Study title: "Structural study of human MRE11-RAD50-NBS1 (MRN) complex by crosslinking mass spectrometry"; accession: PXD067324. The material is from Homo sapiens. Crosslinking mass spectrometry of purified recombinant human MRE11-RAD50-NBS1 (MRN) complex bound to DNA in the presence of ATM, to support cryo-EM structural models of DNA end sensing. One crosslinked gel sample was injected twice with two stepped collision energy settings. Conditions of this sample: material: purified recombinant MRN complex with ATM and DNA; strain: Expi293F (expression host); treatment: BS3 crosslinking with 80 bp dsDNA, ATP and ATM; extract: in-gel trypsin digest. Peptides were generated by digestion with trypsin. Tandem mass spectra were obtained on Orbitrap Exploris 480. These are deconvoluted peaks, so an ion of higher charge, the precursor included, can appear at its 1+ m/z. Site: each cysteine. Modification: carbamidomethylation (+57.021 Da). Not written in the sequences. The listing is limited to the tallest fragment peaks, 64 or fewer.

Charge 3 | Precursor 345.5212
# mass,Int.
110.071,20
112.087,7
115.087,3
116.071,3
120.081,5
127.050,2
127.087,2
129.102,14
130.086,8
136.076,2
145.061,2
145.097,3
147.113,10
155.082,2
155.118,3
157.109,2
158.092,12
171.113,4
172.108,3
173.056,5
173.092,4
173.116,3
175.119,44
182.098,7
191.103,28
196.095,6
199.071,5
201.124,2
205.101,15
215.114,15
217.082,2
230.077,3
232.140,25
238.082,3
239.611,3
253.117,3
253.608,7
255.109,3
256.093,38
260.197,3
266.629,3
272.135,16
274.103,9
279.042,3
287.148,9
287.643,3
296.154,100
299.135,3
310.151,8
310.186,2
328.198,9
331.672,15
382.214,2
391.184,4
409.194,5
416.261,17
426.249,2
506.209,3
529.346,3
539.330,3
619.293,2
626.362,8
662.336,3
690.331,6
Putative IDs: unknown